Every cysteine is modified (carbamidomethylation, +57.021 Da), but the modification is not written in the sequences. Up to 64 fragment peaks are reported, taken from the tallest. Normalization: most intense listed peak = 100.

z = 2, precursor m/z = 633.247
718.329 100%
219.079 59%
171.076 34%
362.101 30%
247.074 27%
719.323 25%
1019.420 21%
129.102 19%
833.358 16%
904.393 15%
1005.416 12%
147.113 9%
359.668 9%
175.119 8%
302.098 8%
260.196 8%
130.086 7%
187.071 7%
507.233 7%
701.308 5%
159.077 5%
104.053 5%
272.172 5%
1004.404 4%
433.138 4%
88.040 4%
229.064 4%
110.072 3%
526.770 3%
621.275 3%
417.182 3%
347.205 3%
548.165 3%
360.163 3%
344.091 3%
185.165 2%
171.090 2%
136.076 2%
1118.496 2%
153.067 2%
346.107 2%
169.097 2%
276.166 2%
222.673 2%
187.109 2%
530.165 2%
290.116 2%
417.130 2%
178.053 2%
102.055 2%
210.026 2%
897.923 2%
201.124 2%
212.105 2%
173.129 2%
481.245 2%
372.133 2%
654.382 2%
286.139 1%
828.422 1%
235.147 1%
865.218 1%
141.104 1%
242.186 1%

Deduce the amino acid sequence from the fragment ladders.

The precursor has m/z 633.247 and charge 2+, which gives a neutral mass of 1264.479 Da.

y series, read from the C-terminus, beginning at water plus a proton (19.018):
y1 175.119: +156.101 = R
y2 276.166: +101.047 = T
y3 347.205: +71.039 = A
y4 507.233: +160.028 = C(+57.02)
y5 621.275: +114.042 = N
y6 718.329: +97.054 = P
y7 833.358: +115.029 = D
y8 904.393: +71.035 = A
y9 1019.420: +115.027 = D
Last y ion to whole peptide (MH+): 246.07 = maybe D + M; order not shown

b-ion ladder, read starting at the N-terminus, from a single proton (1.007):
b2 247.074: +246.067 = maybe D + M; order not shown
b3 362.101: +115.027 = D
b4 433.138: +71.037 = A
b5 548.165: +115.027 = D

Combined: <gap 246.067>DADPNCATR. These steps give only the mass of each gap.

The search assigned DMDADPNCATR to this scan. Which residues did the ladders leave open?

DM weighs 246.067, for the gap of 246.067.
The whole peptide comes to 1264.481 Da, against 1264.479 measured.

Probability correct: 99%
Annotated peaks: 175.119 = y1; 276.166 = y2; 347.205 = y3; 507.233 = y4; 621.275 = y5; 718.329 = y6; 359.668 = y6++; 833.358 = y7; 417.182 = y7++; 904.393 = y8; 1019.420 = y9; 247.074 = b2; 362.101 = b3; 433.138 = b4; 548.165 = b5; 701.308 = y6-NH3; 229.064 = b2-H2O; 344.091 = b3-H2O; 88.040 = a1; 219.079 = a2; 159.077 = internal-DA-CO; 187.071 = internal-DA; 212.105 = internal-PN; 302.098 = internal-DAD; 372.133 = internal-PNC; 104.053 = M immonium; 719.323 = y6 M+1